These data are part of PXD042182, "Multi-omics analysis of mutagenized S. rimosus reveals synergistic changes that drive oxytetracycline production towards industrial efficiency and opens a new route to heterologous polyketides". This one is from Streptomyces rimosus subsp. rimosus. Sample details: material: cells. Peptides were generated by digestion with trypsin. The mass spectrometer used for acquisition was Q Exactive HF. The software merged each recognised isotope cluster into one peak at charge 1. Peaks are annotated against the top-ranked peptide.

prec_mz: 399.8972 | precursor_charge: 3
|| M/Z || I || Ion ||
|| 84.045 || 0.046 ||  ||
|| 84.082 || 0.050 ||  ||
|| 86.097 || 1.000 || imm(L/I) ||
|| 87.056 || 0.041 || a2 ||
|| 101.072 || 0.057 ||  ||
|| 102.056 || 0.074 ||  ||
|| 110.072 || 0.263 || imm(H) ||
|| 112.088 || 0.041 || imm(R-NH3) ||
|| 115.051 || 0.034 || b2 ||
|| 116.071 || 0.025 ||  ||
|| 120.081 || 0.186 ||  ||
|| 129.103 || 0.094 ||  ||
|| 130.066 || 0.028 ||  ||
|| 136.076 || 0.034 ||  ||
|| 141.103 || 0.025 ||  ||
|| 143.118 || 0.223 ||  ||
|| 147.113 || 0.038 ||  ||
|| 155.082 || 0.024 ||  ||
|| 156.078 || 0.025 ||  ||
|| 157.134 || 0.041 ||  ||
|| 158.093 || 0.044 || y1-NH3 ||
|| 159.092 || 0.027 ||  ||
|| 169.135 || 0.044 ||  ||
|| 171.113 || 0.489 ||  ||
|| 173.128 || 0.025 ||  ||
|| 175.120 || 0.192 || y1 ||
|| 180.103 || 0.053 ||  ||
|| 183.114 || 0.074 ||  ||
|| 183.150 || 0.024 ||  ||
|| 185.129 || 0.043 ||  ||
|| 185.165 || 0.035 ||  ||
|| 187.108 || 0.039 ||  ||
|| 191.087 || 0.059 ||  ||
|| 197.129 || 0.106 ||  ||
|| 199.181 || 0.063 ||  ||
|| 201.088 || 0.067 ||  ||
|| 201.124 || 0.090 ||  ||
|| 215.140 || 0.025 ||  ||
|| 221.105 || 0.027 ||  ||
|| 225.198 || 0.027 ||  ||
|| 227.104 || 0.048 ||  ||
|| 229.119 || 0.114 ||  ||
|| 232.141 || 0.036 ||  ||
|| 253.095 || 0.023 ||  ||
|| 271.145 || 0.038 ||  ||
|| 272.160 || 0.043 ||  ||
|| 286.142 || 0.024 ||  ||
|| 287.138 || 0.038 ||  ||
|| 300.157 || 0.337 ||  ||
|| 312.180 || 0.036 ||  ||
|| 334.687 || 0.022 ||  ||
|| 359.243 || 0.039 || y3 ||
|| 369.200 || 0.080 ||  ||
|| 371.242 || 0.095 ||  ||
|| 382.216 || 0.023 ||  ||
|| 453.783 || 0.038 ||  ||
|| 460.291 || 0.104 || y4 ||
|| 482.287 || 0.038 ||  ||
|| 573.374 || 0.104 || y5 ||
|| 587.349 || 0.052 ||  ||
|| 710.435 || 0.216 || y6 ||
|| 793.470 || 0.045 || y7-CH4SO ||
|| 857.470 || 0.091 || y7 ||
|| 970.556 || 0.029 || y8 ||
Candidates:
- GGLIM[Oxidation]HLTALR (99%)
Mass error: -0.2 ppm | Explained intensity: 40%